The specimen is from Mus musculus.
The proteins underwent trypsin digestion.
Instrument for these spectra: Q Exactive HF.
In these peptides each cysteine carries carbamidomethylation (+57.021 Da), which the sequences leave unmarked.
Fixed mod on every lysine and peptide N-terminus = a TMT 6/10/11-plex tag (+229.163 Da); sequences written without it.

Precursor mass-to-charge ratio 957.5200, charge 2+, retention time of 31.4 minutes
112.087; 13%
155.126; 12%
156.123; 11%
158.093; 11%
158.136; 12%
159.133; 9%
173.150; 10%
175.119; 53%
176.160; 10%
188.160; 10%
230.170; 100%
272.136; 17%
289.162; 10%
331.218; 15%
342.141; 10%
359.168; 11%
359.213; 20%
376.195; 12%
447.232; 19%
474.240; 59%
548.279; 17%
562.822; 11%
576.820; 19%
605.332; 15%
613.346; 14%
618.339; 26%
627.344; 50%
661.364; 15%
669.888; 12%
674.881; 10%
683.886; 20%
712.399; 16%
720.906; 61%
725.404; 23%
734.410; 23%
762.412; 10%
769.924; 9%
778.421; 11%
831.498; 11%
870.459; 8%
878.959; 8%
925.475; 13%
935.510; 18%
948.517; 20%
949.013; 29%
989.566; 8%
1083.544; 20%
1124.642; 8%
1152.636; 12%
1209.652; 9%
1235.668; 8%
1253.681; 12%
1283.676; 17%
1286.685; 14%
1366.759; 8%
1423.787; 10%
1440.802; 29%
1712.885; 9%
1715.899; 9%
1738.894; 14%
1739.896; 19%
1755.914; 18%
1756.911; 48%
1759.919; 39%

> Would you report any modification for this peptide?
No, none.

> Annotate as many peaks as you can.
175.119 y1, 289.162 y2, 376.195 y3, 447.232 y4, 548.279 y5, 661.364 y6, 762.412 y7, 925.475 y8, 1083.544 y10, 1440.802 y11, 720.906 y11^2+, 778.421 y12^2+, 359.213 b1, 474.240 b2, 831.498 b3, 989.566 b5, 1152.636 b6, 576.820 b6^2+, 1253.681 b7, 627.344 b7^2+, 1366.759 b8, 683.886 b8^2+, 734.410 b9^2+, 769.924 b10^2+, 870.459 b12^2+, 158.093 y1-NH3, 272.136 y2-NH3, 359.168 y3-NH3, 1423.787 y11-NH3, 1235.668 b7-H2O, 618.339 b7-H2O^2+, 674.881 b8-H2O^2+, 725.404 b9-H2O^2+, 331.218 a1, 1124.642 a6, 948.517 precursor-H2O^2+, 949.013 precursor-NH3^2+, 112.087 Imm-R-NH3, 230.170 cleaved tag

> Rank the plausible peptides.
{"EDKGTYTITASNR": "confident"}